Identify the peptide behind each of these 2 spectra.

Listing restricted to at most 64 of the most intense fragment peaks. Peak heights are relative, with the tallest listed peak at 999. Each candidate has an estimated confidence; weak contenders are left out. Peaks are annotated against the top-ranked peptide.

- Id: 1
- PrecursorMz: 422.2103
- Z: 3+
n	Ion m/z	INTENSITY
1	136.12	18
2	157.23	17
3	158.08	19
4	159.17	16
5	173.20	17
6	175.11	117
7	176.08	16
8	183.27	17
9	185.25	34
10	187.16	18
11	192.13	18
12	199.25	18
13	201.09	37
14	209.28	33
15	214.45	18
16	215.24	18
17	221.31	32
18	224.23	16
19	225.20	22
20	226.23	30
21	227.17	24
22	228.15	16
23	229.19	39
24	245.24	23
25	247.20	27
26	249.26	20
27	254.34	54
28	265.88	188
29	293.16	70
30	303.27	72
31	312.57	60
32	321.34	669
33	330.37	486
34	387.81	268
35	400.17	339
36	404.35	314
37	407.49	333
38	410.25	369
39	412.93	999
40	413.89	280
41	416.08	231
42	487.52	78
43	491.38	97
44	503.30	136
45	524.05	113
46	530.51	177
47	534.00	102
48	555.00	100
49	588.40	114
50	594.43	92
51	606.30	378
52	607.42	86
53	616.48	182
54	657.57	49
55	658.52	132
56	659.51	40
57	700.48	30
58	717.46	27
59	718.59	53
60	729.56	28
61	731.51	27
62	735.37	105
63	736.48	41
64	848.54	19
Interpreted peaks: 175.11 y1, 303.27 y2, 491.38 y4, 606.30 y5, 735.37 y6, 555.00 y9++, 530.51 b4, 265.88 b4++, 330.37 b5++, 387.81 b6++, 321.34 b5-H2O++, 407.49 b7-H2O++, 607.42 y5 M+1, 736.48 y6 M+1
Possible sequences:
  RLLM[Oxidation]EDGMQR - 99%
Mods: oxidation on M4 | Monoisotopic mass: 1263.6064 Da

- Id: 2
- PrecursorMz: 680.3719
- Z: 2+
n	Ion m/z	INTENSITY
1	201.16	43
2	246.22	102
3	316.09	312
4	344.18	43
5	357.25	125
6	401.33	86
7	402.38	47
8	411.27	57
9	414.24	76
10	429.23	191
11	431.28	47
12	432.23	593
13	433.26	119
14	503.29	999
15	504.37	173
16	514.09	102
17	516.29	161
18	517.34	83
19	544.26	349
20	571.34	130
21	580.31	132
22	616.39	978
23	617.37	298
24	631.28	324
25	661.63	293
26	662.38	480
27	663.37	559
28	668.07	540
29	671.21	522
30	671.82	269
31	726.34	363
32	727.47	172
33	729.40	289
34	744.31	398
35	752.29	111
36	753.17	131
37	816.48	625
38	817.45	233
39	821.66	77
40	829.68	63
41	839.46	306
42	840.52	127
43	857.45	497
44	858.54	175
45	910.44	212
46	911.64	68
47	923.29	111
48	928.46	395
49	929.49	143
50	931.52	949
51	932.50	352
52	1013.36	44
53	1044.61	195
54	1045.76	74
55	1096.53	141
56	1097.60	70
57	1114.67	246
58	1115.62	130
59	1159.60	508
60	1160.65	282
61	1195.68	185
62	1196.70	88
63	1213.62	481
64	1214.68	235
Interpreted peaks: 431.28 y3, 544.26 y4, 744.31 y6, 1044.61 y8, 1159.60 y9, 580.31 y9++, 201.16 b2, 316.09 b3, 616.39 b5, 816.48 b7, 1213.62 b10, 414.24 y3-NH3, 1195.68 b10-H2O, 671.21 prec-H2O++, 617.37 b5 M+1, 817.45 b7 M+1, 1045.76 y8 M+1, 1160.65 y9 M+1, 1196.70 b10-H2O M+1, 1214.68 b10 M+1
Possible sequences:
  SLDWNSLLRQK - 90%
Mods: none | Monoisotopic mass: 1358.7306 Da

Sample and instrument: Proteins were cut into peptides with trypsin. Instrument = LTQ Orbitrap Velos. Fragment masses are of low resolution, good to about 0.5 m/z.